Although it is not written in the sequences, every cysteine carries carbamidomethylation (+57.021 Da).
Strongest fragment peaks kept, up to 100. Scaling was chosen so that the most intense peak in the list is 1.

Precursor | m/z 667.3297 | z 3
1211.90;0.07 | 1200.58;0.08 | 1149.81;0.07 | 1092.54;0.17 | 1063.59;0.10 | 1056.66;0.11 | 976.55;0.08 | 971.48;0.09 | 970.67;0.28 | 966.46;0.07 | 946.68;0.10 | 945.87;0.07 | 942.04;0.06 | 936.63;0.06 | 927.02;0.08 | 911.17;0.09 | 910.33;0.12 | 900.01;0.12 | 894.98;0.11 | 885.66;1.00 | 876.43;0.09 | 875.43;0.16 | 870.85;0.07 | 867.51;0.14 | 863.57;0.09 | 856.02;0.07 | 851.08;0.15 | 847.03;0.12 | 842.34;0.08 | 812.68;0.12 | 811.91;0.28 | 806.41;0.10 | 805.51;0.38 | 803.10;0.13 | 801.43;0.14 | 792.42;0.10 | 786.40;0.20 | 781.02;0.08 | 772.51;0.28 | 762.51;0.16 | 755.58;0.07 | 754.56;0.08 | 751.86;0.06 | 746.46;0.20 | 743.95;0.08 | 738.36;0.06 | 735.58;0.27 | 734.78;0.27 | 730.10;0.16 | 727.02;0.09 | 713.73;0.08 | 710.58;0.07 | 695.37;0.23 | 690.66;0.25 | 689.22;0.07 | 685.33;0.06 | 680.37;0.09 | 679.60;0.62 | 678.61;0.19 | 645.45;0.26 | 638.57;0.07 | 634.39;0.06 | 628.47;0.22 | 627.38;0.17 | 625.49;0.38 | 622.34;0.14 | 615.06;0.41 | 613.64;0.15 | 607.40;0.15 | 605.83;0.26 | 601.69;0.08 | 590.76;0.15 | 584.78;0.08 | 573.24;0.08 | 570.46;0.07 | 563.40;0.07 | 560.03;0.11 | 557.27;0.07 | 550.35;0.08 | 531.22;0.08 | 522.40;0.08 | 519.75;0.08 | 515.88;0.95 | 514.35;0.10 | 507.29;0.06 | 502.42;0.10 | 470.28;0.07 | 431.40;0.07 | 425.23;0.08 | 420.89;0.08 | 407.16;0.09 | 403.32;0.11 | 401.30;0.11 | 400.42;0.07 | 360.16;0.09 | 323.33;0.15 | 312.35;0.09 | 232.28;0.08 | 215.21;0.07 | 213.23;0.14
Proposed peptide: VISTLEEPTPQCPTSQGR
Assignment confidence: 99%
Also possible: none
PTMs: only the fixed ones; Elemental formula: C83H138N24O31S; Share of listed intensity explained: 34%; Bonds covered: 12 of 17; Residues the ladder does not order: V1-I2, P8-T9, P10-Q11, T14-S15, G17-R18
What each peak is: b2 at 213.23, y2 at 232.28, y3 at 360.16, b4 at 401.30, b5 at 514.35, y9^2 at 515.88, y11^2 at 615.06, b6-18 at 625.49, y6-18 at 627.38, y6 at 645.45, b12^2 at 678.61, y12^2 at 679.60, b13^2 at 727.02, y13^2 at 743.95, b7-18 at 754.56, b7 at 772.51, y7 at 805.51, y7 13C at 806.41, y15^2 at 851.08, b9 at 970.67, b9 13C at 971.48

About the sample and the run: The sample is from Homo sapiens. Sample details: material: blood plasma, immunodepleted of 14 abundant proteins. Digested with trypsin. The spectra come from LTQ Orbitrap Elite, and fragmentation was by CID. The fragment scans are low resolution (about ±0.5 m/z).